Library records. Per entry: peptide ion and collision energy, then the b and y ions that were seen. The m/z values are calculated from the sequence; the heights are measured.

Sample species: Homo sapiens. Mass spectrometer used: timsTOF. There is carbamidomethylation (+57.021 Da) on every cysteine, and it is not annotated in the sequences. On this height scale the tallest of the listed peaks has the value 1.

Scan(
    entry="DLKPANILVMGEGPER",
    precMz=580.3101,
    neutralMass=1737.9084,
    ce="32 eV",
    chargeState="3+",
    data=[(401.214, 0.57, "y3"), (433.261, 0.18, "b8^2"), (458.236, 0.47, "y4"), (525.303, 0.14, "b5"), (587.278, 0.39, "y5"), (639.346, 0.96, "b6"), (641.347, 0.60, "b12^2"), (644.300, 0.80, "y6"), (752.430, 0.37, "b7"), (775.340, 0.82, "y7"), (865.514, 1.00, "b8"), (874.409, 0.85, "y8"), (987.493, 0.19, "y9")]
)

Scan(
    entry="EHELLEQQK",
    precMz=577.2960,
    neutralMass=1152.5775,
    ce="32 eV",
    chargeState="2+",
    data=[(267.109, 0.42, "b2"), (275.171, 0.21, "y2"), (396.151, 0.61, "b3"), (403.230, 0.10, "y3"), (509.235, 0.58, "b4"), (532.273, 0.77, "y4"), (622.320, 0.21, "b5"), (645.357, 1.00, "y5"), (751.362, 0.22, "b6"), (758.441, 0.51, "y6"), (879.421, 0.25, "b7"), (887.483, 0.43, "y7"), (1007.479, 0.22, "b8")]
)

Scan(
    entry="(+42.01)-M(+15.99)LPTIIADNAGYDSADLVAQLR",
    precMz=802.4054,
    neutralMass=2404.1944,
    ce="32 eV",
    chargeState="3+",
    data=[(288.203, 0.45, "y2"), (416.262, 0.43, "y3"), (487.299, 1.00, "y4"), (586.367, 0.58, "y5"), (654.333, 0.74, "y12^2"), (699.451, 0.46, "y6"), (814.478, 0.91, "y7"), (839.905, 0.74, "y16^2"), (885.515, 0.75, "y8"), (972.547, 0.30, "y9"), (1087.574, 0.07, "y10"), (1155.571, 0.42, "b11"), (1307.659, 0.16, "y12")]
)

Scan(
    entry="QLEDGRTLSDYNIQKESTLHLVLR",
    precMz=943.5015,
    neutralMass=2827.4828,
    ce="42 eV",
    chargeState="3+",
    data=[(242.150, 0.84, "b2"), (288.203, 0.46, "y2"), (500.355, 0.29, "y4"), (662.391, 0.50, "y11^2"), (696.823, 0.79, "b12^2"), (718.933, 0.90, "y12^2"), (750.498, 0.73, "y6"), (753.365, 0.95, "b13^2"), (851.546, 0.78, "y7"), (857.486, 0.25, "y14^2"), (881.442, 0.76, "b15^2"), (938.578, 1.00, "y8"), (945.963, 0.68, "b16^2"), (1067.621, 0.87, "y9"), (1115.533, 0.34, "b10"), (1143.632, 0.23, "y19^2"), (1195.716, 0.82, "y10"), (1323.774, 0.70, "y11")]
)

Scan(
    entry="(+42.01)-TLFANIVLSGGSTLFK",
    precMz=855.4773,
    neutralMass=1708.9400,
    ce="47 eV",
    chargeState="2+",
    data=[(294.181, 0.30, "y2"), (475.255, 0.73, "b4"), (589.298, 0.71, "b5"), (595.345, 0.31, "y5"), (652.366, 0.63, "y6"), (702.382, 0.83, "b6"), (709.388, 0.70, "y7"), (796.420, 1.00, "y8"), (801.451, 0.88, "b7"), (909.504, 0.10, "y9"), (1008.572, 0.53, "y10"), (1121.656, 0.45, "y11")]
)

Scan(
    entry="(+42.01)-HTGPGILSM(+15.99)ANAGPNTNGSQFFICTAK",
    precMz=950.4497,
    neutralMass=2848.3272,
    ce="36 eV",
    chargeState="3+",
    data=[(319.198, 0.38, "y3"), (479.228, 1.00, "y4"), (507.758, 0.36, "y8^2"), (512.250, 0.37, "b10^2"), (551.273, 0.79, "y9^2"), (569.271, 0.49, "b11^2"), (592.312, 0.74, "y5"), (604.790, 0.19, "b12^2"), (605.304, 0.35, "b6"), (633.301, 0.34, "b13^2"), (738.849, 0.57, "b15^2"), (739.381, 0.16, "y6"), (789.372, 0.63, "b16^2"), (792.877, 0.09, "y14^2"), (846.394, 0.17, "b17^2"), (886.449, 0.26, "y7"), (952.456, 0.33, "b9"), (982.450, 0.35, "b20^2"), (1014.508, 0.33, "y8"), (1023.493, 0.45, "b10"), (1055.984, 0.38, "b21^2"), (1101.540, 0.24, "y9"), (1129.518, 0.13, "b22^2"), (1137.536, 0.25, "b11"), (1158.561, 0.05, "y10"), (1186.060, 0.36, "b23^2"), (1208.573, 0.14, "b12"), (1265.594, 0.05, "b13"), (1352.118, 0.46, "b26^2"), (1476.690, 0.34, "b15"), (1487.695, 0.18, "y13")]
)